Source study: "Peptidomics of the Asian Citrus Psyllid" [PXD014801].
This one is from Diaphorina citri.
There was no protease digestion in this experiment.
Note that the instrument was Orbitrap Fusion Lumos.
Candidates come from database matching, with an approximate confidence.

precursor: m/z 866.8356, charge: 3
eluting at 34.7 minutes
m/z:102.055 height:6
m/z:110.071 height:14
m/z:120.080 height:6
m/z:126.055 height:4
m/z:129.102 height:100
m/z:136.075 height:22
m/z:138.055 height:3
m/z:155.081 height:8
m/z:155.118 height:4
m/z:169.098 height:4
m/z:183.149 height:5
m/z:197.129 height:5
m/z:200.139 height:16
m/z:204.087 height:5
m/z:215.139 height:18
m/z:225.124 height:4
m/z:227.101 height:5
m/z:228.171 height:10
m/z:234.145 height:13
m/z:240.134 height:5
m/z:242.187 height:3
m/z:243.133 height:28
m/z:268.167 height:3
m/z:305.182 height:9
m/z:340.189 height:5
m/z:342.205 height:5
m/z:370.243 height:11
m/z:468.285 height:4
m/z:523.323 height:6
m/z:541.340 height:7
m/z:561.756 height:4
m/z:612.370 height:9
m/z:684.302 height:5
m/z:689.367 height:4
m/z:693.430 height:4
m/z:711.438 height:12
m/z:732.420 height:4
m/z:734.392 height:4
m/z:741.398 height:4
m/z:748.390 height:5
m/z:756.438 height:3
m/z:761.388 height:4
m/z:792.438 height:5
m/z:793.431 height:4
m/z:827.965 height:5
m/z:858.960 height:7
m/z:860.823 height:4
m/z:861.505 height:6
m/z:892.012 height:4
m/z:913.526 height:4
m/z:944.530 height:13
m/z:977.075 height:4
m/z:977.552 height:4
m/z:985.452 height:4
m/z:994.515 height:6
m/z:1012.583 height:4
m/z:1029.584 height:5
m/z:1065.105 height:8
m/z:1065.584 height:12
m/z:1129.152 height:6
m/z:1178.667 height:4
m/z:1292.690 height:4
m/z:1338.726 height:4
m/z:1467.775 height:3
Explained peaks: [(234.145, "y2"), (305.182, "y3"), (994.515, "y9"), (1292.690, "y12"), (944.530, "y17++"), (1029.584, "y19++"), (1065.105, "y20++"), (1129.152, "y21++"), (1178.667, "y22++"), (243.133, "b2"), (342.205, "b3"), (541.340, "b5"), (612.370, "b6"), (711.438, "b7"), (225.124, "b2-H2O"), (523.323, "b5-H2O"), (693.430, "b7-H2O"), (102.055, "a1"), (215.139, "a2"), (860.823, "precursor-H2O+++"), (268.167, "int(AVP)"), (340.189, "int(PEL)"), (370.243, "int(VKAA)"), (468.285, "int(PELK)"), (120.080, "imm F")]
Assignment: ELVKAAVPELKKNIAKGEEFVAKS 90%
Modifications: none | Molecular formula: C118H200N30O35 | Error: +2.2 ppm | Explained intensity: 38% | Bond coverage: 10 of 23 | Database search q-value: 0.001 | Source protein: Malate dehydrogenase, mitochondrial (LOC103509286, A0A3Q0IXQ7) | Species: Diaphorina citri | Observed mass: 2597.485 Da